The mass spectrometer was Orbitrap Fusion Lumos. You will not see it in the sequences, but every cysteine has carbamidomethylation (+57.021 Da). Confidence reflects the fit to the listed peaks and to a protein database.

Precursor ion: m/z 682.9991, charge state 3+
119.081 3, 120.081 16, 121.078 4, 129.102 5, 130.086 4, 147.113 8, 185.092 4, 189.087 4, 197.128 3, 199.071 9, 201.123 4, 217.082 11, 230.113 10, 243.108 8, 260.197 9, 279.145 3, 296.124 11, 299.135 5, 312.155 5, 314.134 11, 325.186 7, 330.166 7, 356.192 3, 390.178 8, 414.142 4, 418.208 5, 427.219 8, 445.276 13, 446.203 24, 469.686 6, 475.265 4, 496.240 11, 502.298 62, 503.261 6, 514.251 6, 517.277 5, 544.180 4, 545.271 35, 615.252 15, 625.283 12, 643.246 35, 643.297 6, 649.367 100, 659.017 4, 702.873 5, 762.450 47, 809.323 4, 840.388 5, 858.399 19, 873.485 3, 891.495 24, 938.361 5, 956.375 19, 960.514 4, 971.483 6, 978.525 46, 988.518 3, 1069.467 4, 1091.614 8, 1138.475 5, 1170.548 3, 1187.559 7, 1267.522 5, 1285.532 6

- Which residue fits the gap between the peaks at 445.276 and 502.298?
  gap=57.022; residue=glycine (G); residue mass=57.021

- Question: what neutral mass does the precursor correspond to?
  Subtract 1.00728 from the m/z and multiply the result by 3: 2045.975 Da.

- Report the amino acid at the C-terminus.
  It is lysine (K).

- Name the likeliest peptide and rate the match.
  TQS[Phospho]FVPSELSEIFGGQLK
Match probability: 0.85
Other possibilities: T[Phospho]QSFVPSELSEIFGGQLK [0.10]
The site of the modification is ambiguous.

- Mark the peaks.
  649.367 -> y6, 502.298 -> y5, 762.450 -> y7, 978.525 -> y9, 545.271 -> b5-H3PO4, 643.246 -> b5, 446.203 -> b4-H3PO4, 891.495 -> y8, 956.375 -> b8, 858.399 -> b8-H3PO4, 120.081 -> imm(F), 615.252 -> a5, 445.276 -> y4, 314.134 -> PSE internal, 217.082 -> SE internal, 296.124 -> PSE-H2O internal, 230.113 -> b2, 199.071 -> SE-H2O internal, 260.197 -> y2, 243.108 -> GGQ internal, 390.178 -> FGGQ internal, 1091.614 -> y10, 427.219 -> PSEL internal, 147.113 -> y1, 325.186 -> y6(2+), 1187.559 -> b11-H3PO4, 330.166 -> SEL internal, 971.483 -> b9-H3PO4, 643.297 -> PSELSE internal, 514.251 -> PSELS internal, 1285.532 -> b11, 129.102 -> y1-H2O, 1267.522 -> b11-H2O, 312.155 -> SEL-H2O internal, 938.361 -> b8-H2O, 299.135 -> b3-H3PO4, 1138.475 -> b10-H2O, 702.873 -> y13(2+), 414.142 -> S[Phospho]FV internal, 185.092 -> PS internal, 1069.467 -> b9, 201.123 -> LS internal, 130.086 -> y1-NH3, 544.180 -> b4, 809.323 -> b7-H2O, 189.087 -> SE-CO internal, 960.514 -> y9-H2O, 197.128 -> VP internal, 873.485 -> y8-H2O, 356.192 -> GGQL internal

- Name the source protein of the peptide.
  Ubiquitin carboxyl-terminal hydrolase 24 (UBP24, Q9FPS3), residues 358 to 375.

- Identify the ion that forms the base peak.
  m/z: 649.367 | Ion: y6 | Description: the last 6 residues (FGGQLK), charge 1+

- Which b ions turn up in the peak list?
  b2, b4, b5, b8, b9 and b11.